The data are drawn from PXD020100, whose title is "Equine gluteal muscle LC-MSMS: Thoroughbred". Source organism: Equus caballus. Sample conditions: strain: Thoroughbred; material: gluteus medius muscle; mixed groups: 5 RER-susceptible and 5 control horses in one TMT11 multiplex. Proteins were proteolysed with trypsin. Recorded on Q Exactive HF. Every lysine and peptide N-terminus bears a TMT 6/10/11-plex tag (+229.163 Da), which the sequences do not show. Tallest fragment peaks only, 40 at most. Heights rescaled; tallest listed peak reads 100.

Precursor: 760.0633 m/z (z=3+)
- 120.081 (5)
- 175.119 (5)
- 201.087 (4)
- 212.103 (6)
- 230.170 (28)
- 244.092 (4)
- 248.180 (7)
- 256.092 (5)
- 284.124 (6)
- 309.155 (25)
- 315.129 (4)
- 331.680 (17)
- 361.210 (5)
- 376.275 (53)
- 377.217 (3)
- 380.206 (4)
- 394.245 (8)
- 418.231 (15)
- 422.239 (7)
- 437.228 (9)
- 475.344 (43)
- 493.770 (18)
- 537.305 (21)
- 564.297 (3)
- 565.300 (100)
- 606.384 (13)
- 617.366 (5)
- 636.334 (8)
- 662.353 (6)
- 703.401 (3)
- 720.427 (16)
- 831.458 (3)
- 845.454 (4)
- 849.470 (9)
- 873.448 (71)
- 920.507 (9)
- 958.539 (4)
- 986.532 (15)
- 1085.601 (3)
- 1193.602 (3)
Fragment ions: 376.275 [y1+]; 475.344 [y2+]; 606.384 [y3+]; 720.427 [y4+]; 849.470 [y5+]; 920.507 [y6+]; 1193.602 [y9+]; 361.210 [b1+]; 418.231 [b2+]; 565.300 [b3+]; 662.353 [b4+]; 873.448 [b6+]; 986.532 [b7+]; 1085.601 [b8+]; 703.401 [y4-NH3+]; 831.458 [y5-H2O+]; 537.305 [a3+]; 845.454 [a6+]; 958.539 [a7+]; 201.087 [internal AE]; 212.103 [internal PN]; 244.092 [internal EN]; 309.155 [internal PPN]; 315.129 [internal AEN]; 422.239 [internal PPNI]; 636.334 [internal PPNIVD]; 120.081 [Imm-F]; 230.170 [intact tag]
Candidate: MGFPPNIVDSAAENMVK
Confidence: 99%
Chemical formula: C95[13C]8H166N22[15N]2O29S2 | Calculated mass: 2277.1903 Da | Precursor error: -9.8 ppm | Explained intensity: 84% | Bonds covered: 13 of 16